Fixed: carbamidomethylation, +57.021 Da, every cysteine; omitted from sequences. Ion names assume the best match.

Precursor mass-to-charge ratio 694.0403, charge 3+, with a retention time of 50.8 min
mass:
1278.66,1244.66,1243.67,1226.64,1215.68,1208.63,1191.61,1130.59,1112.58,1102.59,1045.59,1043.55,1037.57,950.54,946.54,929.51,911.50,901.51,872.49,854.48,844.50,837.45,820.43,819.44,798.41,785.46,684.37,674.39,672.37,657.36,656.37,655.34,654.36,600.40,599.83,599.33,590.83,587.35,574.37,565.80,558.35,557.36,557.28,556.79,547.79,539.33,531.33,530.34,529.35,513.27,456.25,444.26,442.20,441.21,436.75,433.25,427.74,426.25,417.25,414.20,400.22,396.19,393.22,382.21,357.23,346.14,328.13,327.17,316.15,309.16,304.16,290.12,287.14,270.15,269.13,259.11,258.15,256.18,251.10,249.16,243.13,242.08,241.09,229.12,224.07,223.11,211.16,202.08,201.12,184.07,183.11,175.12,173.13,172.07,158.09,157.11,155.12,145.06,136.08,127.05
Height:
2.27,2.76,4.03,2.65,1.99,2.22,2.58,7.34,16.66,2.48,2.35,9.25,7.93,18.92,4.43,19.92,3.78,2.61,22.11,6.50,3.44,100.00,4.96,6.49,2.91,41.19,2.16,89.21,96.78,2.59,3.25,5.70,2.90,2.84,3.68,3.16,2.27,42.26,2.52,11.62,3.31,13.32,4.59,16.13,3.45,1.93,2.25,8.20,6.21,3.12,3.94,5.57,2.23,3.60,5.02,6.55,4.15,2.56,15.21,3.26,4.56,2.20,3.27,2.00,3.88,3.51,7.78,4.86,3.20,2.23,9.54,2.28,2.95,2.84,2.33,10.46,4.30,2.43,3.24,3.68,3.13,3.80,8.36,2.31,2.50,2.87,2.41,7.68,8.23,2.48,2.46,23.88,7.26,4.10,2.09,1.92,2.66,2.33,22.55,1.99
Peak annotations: y1 +R (175.12); y2 +E (304.16); y3 +L (417.25); y4 +L (530.34); y5 +G (587.35); y6 +S (674.39); y7 +Y (837.45); y8 +L (950.54); y9 +S (1037.57); y11 +GN (1208.63); b2 +RV (256.18); b3 +T (357.23); b4 +S (444.26); b6 +LD (672.37); b7 +L (785.46); b8 +S (872.49); b8 2+ (436.75); b9 +G (929.51); b10 +N (1043.55); b11 +S (1130.59); b11 2+ (565.80); b12 +L (1243.67); y1-H2O (157.11); y1-NH3 (158.09); y2-NH3 (287.14); y3-NH3 (400.22); y6-H2O (656.37); y6-NH3 (657.36); y7-H2O (819.44); y11-NH3 (1191.61); b4-H2O (426.25); b5-H2O (539.33); b6-H2O (654.36); b6-NH3 (655.34); b8-H2O (854.48); b8-H2O 2+ (427.74); b9-H2O (911.50); b9-H2O 2+ (456.25); b10-H2O 2+ (513.27); b11-H2O (1112.58); b11-H2O 2+ (556.79); b11-NH3 2+ (557.28); b12-NH3 (1226.64); a8 (844.50); a9 (901.51); a11 (1102.59); a12 (1215.68); SG-H2O internal (127.05); SG internal (145.06); GN internal (172.07); VT-CO internal (173.13); VT-H2O internal (183.11); NS-H2O internal (184.07); VT internal (201.12); NS internal (202.08); YS-CO internal (223.11); LD internal (229.12); SGN-H2O internal (241.09); LE internal (243.13); YS internal (251.10); LSG internal (258.15); SGN internal (259.11); SLD internal (316.15); SGNS internal (346.14); immonium Y (136.08)
Potential peptides: {"RVTSLDLSGNSLYSGLLER": "firm, 99%"}
Modified residues: none
Precursor error: +1.5 ppm
Share of listed intensity explained: 86%
Protein match: Transforming growth factor beta activator LRRC32 (LRRC32, Q14392)
Position in protein: 125-143
Taxon: Homo sapiens
Measured neutral mass: 2079.099 Da
Order taken from the database: R1-V2, L5-D6

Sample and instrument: The sample comes from Homo sapiens. Fragmentation method: HCD.